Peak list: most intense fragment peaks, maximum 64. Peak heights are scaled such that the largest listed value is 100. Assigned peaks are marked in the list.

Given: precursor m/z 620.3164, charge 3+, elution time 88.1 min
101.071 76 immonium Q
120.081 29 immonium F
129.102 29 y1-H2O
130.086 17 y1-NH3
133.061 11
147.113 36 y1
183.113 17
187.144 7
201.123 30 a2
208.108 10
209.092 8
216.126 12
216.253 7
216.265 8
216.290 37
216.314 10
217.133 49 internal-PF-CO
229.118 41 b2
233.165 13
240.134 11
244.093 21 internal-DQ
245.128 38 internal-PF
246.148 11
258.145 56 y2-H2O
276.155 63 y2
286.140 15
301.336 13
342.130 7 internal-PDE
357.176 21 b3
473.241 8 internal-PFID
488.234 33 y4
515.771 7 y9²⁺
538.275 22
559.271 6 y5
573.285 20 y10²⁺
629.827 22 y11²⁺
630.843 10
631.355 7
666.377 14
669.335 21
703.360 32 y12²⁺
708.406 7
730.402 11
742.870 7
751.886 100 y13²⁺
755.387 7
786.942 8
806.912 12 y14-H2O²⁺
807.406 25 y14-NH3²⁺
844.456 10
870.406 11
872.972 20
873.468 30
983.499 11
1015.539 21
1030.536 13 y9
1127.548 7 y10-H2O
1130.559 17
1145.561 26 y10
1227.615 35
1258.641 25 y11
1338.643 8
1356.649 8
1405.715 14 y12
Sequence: LDQPFIDCIRVAPDEK
Conf.: high, 99%
Could also be: none found
Mods: none
Intensity explained: 65%
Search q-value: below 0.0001
Protein match: Prolyl endopeptidase-like (Prepl, Q8C167)
Location: 151-166
Precursor neutral mass: 1857.927 Da
Order not fixed by the main ion series: L1-D2, C8-V11, P13-D14

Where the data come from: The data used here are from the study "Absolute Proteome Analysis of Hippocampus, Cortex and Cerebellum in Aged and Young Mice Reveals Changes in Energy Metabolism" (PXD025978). Organism: Mus musculus. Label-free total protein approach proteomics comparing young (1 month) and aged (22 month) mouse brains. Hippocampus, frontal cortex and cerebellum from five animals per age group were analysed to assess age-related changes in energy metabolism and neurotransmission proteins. Conditions of this sample: strain: C57BL/10J; extract: SDS lysate, MED FASP LysC and trypsin digest. Proteolysis was carried out with trypsin. Which instrument and fragmentation? Q Exactive HF and HCD.